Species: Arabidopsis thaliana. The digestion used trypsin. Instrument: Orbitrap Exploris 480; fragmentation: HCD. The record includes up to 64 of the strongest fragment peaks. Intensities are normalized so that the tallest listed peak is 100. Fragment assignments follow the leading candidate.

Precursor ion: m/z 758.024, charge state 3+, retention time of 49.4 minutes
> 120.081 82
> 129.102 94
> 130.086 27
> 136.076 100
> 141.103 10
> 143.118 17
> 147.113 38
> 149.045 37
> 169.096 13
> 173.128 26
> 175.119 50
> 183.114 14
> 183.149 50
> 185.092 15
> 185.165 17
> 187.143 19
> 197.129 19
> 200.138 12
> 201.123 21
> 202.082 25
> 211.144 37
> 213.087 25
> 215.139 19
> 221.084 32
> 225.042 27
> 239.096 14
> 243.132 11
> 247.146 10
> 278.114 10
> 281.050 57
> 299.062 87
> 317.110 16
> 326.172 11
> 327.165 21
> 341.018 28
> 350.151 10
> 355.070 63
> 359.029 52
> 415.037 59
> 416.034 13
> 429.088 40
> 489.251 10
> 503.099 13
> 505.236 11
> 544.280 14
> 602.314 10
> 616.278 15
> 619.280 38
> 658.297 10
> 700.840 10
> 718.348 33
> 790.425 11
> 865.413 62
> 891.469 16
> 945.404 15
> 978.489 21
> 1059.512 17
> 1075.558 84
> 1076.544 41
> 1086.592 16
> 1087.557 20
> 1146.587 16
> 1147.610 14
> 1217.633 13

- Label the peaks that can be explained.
  120.08 (imm F) | 136.08 (imm Y) | 175.12 (y1) | 202.08 (b2) | 317.11 (b3) | 505.24 (y4) | 619.28 (y5) | 658.30 (b6) | 718.35 (y6) | 865.41 (y7) | 945.40 (b9-H2O) | 978.49 (y8) | 1075.56 (y9) | 1146.59 (y10)

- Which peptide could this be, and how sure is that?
  - NSDIVEM(+15.99)ASYAPLFVNTNDR 0.99

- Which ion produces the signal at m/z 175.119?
  m/z: 175.119 | Ion: y1 | Description: the last residue (R), charge 1+

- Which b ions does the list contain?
  b2, b3 and b6.

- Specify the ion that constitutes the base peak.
  Peak at m/z 136.076, assigned imm Y: the immonium ion of tyrosine.

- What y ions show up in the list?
  y1, y4, y5, y6, y7, y8, y9 and y10.